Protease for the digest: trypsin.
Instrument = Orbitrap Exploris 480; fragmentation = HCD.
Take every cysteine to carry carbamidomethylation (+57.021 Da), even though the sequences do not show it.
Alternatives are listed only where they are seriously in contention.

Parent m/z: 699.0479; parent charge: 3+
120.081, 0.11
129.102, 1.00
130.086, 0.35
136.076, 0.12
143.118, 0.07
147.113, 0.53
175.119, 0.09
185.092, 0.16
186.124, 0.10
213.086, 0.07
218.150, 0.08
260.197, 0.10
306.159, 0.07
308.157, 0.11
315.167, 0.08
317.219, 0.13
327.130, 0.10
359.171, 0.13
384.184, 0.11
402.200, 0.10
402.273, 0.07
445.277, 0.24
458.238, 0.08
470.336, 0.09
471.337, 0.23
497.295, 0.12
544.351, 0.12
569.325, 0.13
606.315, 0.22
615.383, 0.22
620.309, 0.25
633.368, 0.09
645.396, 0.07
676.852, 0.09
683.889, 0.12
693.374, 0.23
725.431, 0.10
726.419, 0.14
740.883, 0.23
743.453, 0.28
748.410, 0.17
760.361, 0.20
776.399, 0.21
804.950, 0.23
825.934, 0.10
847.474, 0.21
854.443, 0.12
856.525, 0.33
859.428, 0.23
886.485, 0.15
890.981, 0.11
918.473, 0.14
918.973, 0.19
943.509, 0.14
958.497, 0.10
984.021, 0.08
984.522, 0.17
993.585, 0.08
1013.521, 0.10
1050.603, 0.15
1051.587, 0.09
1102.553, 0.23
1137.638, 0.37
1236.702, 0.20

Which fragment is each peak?
120.081 -> imm F, 129.102 -> y1-H2O, 130.086 -> y1-NH3, 147.113 -> y1, 185.092 -> SP internal, 186.124 -> b2, 260.197 -> y2, 315.167 -> b3, 317.219 -> y3, 359.171 -> PFN internal, 384.184 -> b4-H2O, 402.200 -> b4, 445.277 -> y5, 458.238 -> PFNV internal, 497.295 -> y10++, 569.325 -> y12++, 615.383 -> y7, 620.309 -> b12++, 676.852 -> b13++, 693.374 -> p-NH3+++, 726.419 -> y8-NH3, 740.883 -> b14++, 760.361 -> b7, 776.399 -> b15++, 825.934 -> b16++, 847.474 -> y17++, 854.443 -> b17++, 856.525 -> y9, 859.428 -> b8, 890.981 -> y18++, 918.473 -> b19++, 918.973 -> b19++ 13C, 958.497 -> b9, 984.021 -> y20++, 984.522 -> y20++ 13C, 993.585 -> y10, 1050.603 -> y11, 1102.553 -> b11, 1137.638 -> y12, 1236.702 -> y13

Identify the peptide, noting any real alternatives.
KGESPFNVVSGHLQAVGAGIK
Assignment confidence: firm
Other possibilities: -

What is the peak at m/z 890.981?
The peak at m/z 890.981 is y18++: the last 18 residues (SPFNVVSGHLQAVGAGIK), charge 2+.

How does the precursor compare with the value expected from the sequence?
The m/z calculates to 699.0480, so the error is -0.2 ppm.

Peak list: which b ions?
b2, b3, b4, b7, b8, b9, b11, b12, b13, b14, b15, b16, b17 and b19.

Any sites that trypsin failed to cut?
The number of missed sites is 1: after K1.